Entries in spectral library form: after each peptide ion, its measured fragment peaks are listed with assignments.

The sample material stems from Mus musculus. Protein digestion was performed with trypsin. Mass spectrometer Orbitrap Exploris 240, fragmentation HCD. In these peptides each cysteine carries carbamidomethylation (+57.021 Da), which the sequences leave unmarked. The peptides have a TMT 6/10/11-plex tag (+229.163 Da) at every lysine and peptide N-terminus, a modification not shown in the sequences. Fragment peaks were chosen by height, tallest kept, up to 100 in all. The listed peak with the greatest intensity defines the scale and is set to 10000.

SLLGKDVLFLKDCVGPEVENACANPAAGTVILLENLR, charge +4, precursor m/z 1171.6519
133.043 / 1182 "imm. C(cam)";
138.055 / 598;
141.102 / 897 "int PA-CO";
169.097 / 1691 "int PA";
175.119 / 1154 "y1";
212.103 / 1410 "int NP";
230.169 / 2201 "tag ion";
232.075 / 1072 "int AC";
240.134 / 900 "int PAA";
249.086 / 709;
346.118 / 997 "int NAC";
380.192 / 563;
402.246 / 1324 "y3";
479.261 / 721;
531.287 / 1100 "y4";
536.841 / 3301 "b6++";
543.370 / 762 "b3";
586.377 / 729 "b7++";
642.918 / 1383 "b8++";
644.370 / 1611 "y5";
673.095 / 975 "b12+++";
683.906 / 832 "y13++";
716.451 / 1439 "b9++";
726.434 / 660 "b13+++";
750.128 / 843;
757.456 / 3015 "y6";
760.130 / 786;
778.467 / 780 "b15+++";
779.134 / 604;
836.977 / 671;
844.501 / 779;
844.835 / 1434;
853.831 / 3560 "b17+++";
870.539 / 4065 "y7";
877.857 / 1241;
886.855 / 2382 "b18+++";
929.868 / 2273 "b19+++";
951.627 / 1058 "b11++";
958.888 / 674;
962.548 / 1279;
967.884 / 4031 "b20+++";
969.610 / 2137 "y8";
982.232 / 587;
985.897 / 834;
991.561 / 2764 "b21+++";
997.575 / 1027;
1009.137 / 2930 "b12++";
1009.226 / 655;
1014.571 / 880;
1029.898 / 693;
1035.572 / 718;
1035.908 / 1674;
1038.251 / 886;
1044.152 / 574;
1044.911 / 676 "b22+++";
1045.238 / 1560 "b22+++ iso1";
1068.920 / 592;
1070.654 / 1715 "y9";
1072.676 / 1522 "b6";
1075.156 / 781;
1089.152 / 1591 "b13++";
1100.928 / 1028;
1106.600 / 1245 "b24+++";
1124.694 / 1065;
1127.677 / 6606 "y10";
1138.686 / 2184 "b14++";
1156.956 / 1256;
1167.195 / 2118 "b15++";
1180.695 / 582 "y11-H2O";
1198.714 / 5596 "y11";
1266.750 / 878;
1269.750 / 2115 "y12";
1280.241 / 2310 "b17++";
1316.284 / 891;
1329.780 / 1283 "b18++";
1366.803 / 10000 "y13";
1394.298 / 1390 "b19++";
1451.325 / 926 "b20++";
1472.848 / 882;
1478.833 / 596;
1480.846 / 2096 "y14";
1486.839 / 1218 "b21++";
1491.810 / 682;
1551.874 / 1049 "y15";
1567.860 / 648;
1581.334 / 563;
1602.878 / 853;
1659.398 / 703 "b24++";
1659.897 / 2277 "b24++ iso1"
Confidence: very high, 99%

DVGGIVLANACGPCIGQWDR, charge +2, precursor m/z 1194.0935
110.071 / 538;
112.087 / 564 "imm. R-NH3";
132.742 / 493;
132.798 / 522;
138.055 / 2099;
168.066 / 682;
171.077 / 650;
175.119 / 7863 "y1";
204.087 / 1063;
227.594 / 523;
230.170 / 6139 "tag ion";
258.090 / 609;
273.212 / 1613;
284.160 / 646;
287.191 / 5827;
290.146 / 501 "y2";
315.112 / 509 "int CGP";
345.197 / 9230 "b1";
372.280 / 6784;
376.276 / 555;
399.197 / 492;
400.275 / 8025;
416.271 / 3313 "a2";
438.234 / 838;
444.266 / 2421 "b2";
455.262 / 766;
459.199 / 660 "y3-NH3";
476.224 / 900 "y3";
483.257 / 804;
496.251 / 1440;
497.217 / 492;
501.287 / 2421 "b3";
513.277 / 1832;
513.323 / 510;
530.315 / 561 "a4";
553.272 / 703;
558.308 / 7433 "b4";
570.300 / 1313;
570.345 / 3074;
596.341 / 780;
643.398 / 6675 "a5";
655.434 / 4193;
657.330 / 2123;
661.303 / 2358 "y5";
671.392 / 10000 "b5";
683.428 / 4140;
726.470 / 598;
742.465 / 1077 "a6";
754.411 / 517;
754.463 / 2299;
770.461 / 8500 "b6";
774.389 / 882 "y6";
811.486 / 1856;
827.436 / 1745;
854.531 / 953;
854.982 / 554;
855.547 / 502 "a7";
882.524 / 2820;
883.544 / 5775 "b7";
954.581 / 2257 "b8";
995.613 / 1785;
1031.472 / 1551 "y8";
1037.574 / 841;
1052.627 / 1052;
1068.624 / 1464 "b9";
1088.494 / 1854 "y9";
1139.663 / 1370 "b10";
1153.680 / 808;
1181.673 / 4311;
1185.577 / 656 "parent-NH3++";
1190.621 / 1076;
1207.643 / 9376;
1248.527 / 1660 "y10";
1299.695 / 501 "b11";
1319.558 / 2567 "y11";
1336.691 / 629;
1356.717 / 632 "b12";
1393.708 / 3579;
1416.583 / 553 "y12-NH3";
1417.581 / 711 "y12-NH3 iso1";
1433.601 / 2461 "y12";
1504.643 / 2453 "y13";
1505.644 / 2731 "y13 iso1";
1506.793 / 1948;
1577.833 / 930;
1617.721 / 2326 "y14";
1618.728 / 2526 "y14 iso1";
1618.890 / 538;
1634.850 / 2778;
1705.886 / 3729;
1716.790 / 1429 "y15";
1717.793 / 1830 "y15 iso1";
1818.982 / 603;
1876.004 / 936;
1887.894 / 570;
1943.922 / 991 "y18";
1989.041 / 3767;
2043.994 / 1046;
2232.065 / 703;
2233.188 / 755
Confidence: very high, 99%

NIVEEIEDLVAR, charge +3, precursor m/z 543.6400
110.071 / 594;
116.070 / 512;
120.081 / 977;
133.935 / 445;
136.076 / 461;
137.578 / 447;
142.877 / 389;
158.092 / 952 "y1-NH3";
159.091 / 410;
167.056 / 493;
175.118 / 4004 "y1";
185.165 / 411;
197.128 / 767;
209.774 / 393;
215.139 / 616;
215.154 / 928;
227.598 / 809;
229.119 / 869 "int VE";
229.129 / 1375 "y2-NH3";
230.170 / 1378 "tag ion";
241.081 / 1102 "int EE-H2O";
245.076 / 1182 "int ED";
246.156 / 2241 "y2";
259.092 / 1290 "int EE";
278.687 / 404;
328.351 / 471;
337.295 / 399;
344.213 / 4011 "b1";
345.225 / 2438 "y3";
358.160 / 1824 "int VEE";
373.342 / 421;
381.256 / 426;
429.302 / 2649 "a2";
457.297 / 10000 "b2";
458.307 / 6460 "y4";
518.211 / 480;
528.372 / 518 "a3";
556.308 / 727 "y5-NH3";
556.364 / 5405 "b3";
573.334 / 5278 "y5";
627.403 / 674;
657.411 / 784 "a4";
684.366 / 1381 "y6-H2O";
685.408 / 8037 "b4";
702.377 / 7925 "y6";
730.117 / 493;
786.455 / 1279 "a5";
814.449 / 7993 "b5";
901.430 / 450;
927.532 / 430 "b6";
944.504 / 928 "y8";
1013.886 / 458;
1037.520 / 555;
1073.546 / 1207 "y9";
1332.840 / 500
Confidence: very high, 99%

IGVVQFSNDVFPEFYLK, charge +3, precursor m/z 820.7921
110.071 / 3582;
120.081 / 10000 "imm. F";
136.076 / 776 "imm. Y";
155.082 / 352;
159.092 / 1315;
169.097 / 362;
175.119 / 378;
176.159 / 385;
199.107 / 2932 "int PE-CO";
201.123 / 480;
217.134 / 373 "int FP-CO";
227.102 / 3557 "int PE";
227.599 / 552;
228.134 / 926 "int VQ";
230.077 / 1219 "int ND";
230.170 / 5068 "tag ion";
231.113 / 404;
235.107 / 435 "int FS";
244.093 / 539;
245.128 / 600 "int FP";
249.124 / 384;
300.082 / 465;
308.222 / 393;
311.139 / 479 "int FY";
315.145 / 376;
315.260 / 485 "a1";
317.109 / 1218 "int SND";
343.254 / 1163 "b1";
363.739 / 740;
374.170 / 1674 "int FPE";
376.275 / 6577 "y1";
400.276 / 654 "b2";
414.763 / 438;
446.168 / 389;
447.150 / 521;
447.313 / 1897;
464.177 / 1569 "int FSND";
471.349 / 958 "a3";
473.329 / 1144;
480.790 / 417;
488.245 / 350;
489.359 / 4509 "y2";
499.344 / 4937 "b3";
504.334 / 360;
509.241 / 396;
513.797 / 507;
518.223 / 420;
537.232 / 563 "int PEFY";
560.400 / 511;
575.210 / 384;
592.235 / 399;
595.325 / 913;
598.412 / 5581 "b4";
603.405 / 382;
640.392 / 592;
645.379 / 386;
652.423 / 3962 "y3";
658.432 / 727;
663.332 / 767;
695.879 / 359;
698.477 / 877 "a5";
718.467 / 777;
726.470 / 8027 "b5";
747.440 / 410;
777.471 / 405;
788.399 / 1786;
799.491 / 4429 "y4";
799.778 / 630;
800.110 / 1705;
822.419 / 423;
845.546 / 765 "a6";
872.530 / 449;
873.538 / 2399 "b6";
890.543 / 429;
905.454 / 425;
928.531 / 2206 "y5";
960.569 / 847 "b7";
969.490 / 1327;
974.481 / 640;
988.562 / 622;
989.062 / 989;
1025.586 / 6304 "y6";
1030.606 / 476;
1031.605 / 595;
1045.603 / 599;
1074.613 / 490 "b8";
1098.664 / 350;
1102.535 / 595;
1113.948 / 431;
1120.601 / 486;
1159.661 / 363;
1172.649 / 1078 "y7";
1173.896 / 459;
1189.641 / 4705 "b9";
1215.619 / 384;
1260.714 / 353 "a10";
1288.706 / 1669 "b10";
1435.782 / 615 "b11";
1436.776 / 646 "b11 iso1";
2525.626 / 391
Confidence: very high, 99%